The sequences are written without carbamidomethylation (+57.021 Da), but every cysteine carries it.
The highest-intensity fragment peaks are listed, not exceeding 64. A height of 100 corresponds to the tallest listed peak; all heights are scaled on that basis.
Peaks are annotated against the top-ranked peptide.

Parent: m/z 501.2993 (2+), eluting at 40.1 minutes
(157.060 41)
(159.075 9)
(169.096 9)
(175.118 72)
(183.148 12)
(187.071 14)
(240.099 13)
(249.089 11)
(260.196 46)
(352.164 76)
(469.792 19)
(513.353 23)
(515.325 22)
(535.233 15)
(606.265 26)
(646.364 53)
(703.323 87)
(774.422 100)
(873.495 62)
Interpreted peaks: 175.118 y1 +R, 515.325 y4 +IVQ, 646.364 y5 +M, 774.422 y6 +Q, 873.495 y7 +V
Likeliest peptide: KVQMIVQR 0.99
Molecular formula: C43H80N14O11S; Calculated monoisotopic mass: 1000.5852 Da; Matched intensity: 44%; Backbone bonds with an ion: 5 of 7; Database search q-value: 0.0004; Source protein: LPS biosynthesis protein WbpG (wbpG, Q9HZ78); Protein positions: 360-367; Protein's organism: Pseudomonas aeruginosa; Measured neutral mass: 1000.584 Da; Order taken from the database: I5-Q7

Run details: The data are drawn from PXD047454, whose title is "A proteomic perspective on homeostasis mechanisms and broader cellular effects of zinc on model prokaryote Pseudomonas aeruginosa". The sample was prepared from Pseudomonas aeruginosa PAO1. Cell pellets lysed in HEPES/SDS, benzonase, DTT/iodoacetamide, magnetic bead (SP3-like) clean-up, trypsin digestion; C18 nanoLC 240-min gradient on Q Exactive, DDA top10 and DIA 24 m/z windows. Conditions of this sample: material: cells; medium: M9 minimal medium; time: 16 h (mid-log phase). The enzyme used for digestion was trypsin. The mass spectrometer used for acquisition was Q Exactive.